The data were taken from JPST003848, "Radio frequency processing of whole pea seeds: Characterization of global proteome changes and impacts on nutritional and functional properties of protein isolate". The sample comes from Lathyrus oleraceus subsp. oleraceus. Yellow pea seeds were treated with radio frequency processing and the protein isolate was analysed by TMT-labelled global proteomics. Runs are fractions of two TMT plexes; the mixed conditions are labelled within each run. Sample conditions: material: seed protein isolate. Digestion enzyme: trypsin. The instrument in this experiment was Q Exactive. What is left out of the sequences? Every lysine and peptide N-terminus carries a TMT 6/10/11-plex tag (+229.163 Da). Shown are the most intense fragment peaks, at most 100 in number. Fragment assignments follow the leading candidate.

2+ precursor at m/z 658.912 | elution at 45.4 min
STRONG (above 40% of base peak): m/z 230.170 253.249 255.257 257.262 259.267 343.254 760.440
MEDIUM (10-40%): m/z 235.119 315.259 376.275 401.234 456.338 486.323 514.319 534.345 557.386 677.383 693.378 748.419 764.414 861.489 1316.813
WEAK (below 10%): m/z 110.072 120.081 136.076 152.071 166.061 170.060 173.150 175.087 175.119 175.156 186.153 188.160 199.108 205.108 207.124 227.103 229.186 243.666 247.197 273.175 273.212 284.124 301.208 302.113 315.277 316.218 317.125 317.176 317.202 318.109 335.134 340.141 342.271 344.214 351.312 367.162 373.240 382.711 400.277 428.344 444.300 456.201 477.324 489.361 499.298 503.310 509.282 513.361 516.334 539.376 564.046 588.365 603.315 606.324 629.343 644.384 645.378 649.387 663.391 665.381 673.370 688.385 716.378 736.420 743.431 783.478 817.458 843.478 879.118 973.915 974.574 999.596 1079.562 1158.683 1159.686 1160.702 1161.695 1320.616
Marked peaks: 376.275 [y1], 477.324 [y2], 534.345 [y3], 663.391 [y4], 760.440 [y5], 861.489 [y6], 974.574 [y7], 343.254 [b1], 456.338 [b2], 557.386 [b3], 783.478 [b5], 516.334 [y3-H2O], 645.378 [y4-H2O], 843.478 [y6-H2O], 539.376 [b3-H2O], 315.259 [a1], 428.344 [a2], 1316.813 [prec], 284.124 [internal-PEG], 230.170 [intact tag]
Proposed peptide: LITPEGTK (confidence 99%)
PTMs: only the fixed ones
Calculated mass: 1315.8117 Da
Bonds covered: 7 of 7
Protein: Ferredoxin-2 (Q7M258)
Residues: 7-14
Taxon: Pisum sativum
Neutral mass: 1315.809 Da
Stretches of unproven order: none